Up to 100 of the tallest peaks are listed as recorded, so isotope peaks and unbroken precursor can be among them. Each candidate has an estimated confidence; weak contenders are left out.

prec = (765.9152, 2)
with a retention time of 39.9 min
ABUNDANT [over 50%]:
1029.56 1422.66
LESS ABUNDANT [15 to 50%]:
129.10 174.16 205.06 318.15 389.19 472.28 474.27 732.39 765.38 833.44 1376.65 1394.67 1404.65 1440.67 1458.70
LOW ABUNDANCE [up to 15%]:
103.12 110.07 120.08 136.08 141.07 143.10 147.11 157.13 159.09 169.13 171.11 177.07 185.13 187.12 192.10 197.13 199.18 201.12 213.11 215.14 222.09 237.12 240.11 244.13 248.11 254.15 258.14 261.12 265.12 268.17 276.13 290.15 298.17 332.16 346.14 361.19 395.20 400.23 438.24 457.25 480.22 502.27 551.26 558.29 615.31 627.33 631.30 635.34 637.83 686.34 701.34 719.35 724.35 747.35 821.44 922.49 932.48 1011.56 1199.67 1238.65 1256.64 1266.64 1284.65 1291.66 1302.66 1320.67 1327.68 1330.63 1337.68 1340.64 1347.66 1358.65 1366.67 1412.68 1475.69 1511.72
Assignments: 147.11 = y_1 +K, 472.28 = y_4 +PVE, 635.34 = y_5 +Y, 732.39 = y_6 +P, 833.44 = y_7 +T, 1029.56 = y_9 +PV, 1199.67 = y_11 +GI, 332.16 = b_3 +AIM(ox), 389.19 = b_4 +G, 502.27 = b_5 +I, 129.10 = y_1-H2O, 258.14 = y_2-H2O, 1011.56 = y_9-H2O, 268.17 = b_3-CH4SO, 157.13 = a_2, 361.19 = a_4, 474.27 = a_5, 318.15 = internal IM(ox)G, 457.25 = internal PYPV, 558.29 = internal PVTPY, 136.08 = imm Y
Best candidate: AIM(ox)GIPVTPYPVEK
Probability: 0.50
Lower-ranked matches: AIM(ox)GLPVTPYPVEK (0.50)
Measured neutral mass: 1529.816 Da

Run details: Enzyme: trypsin.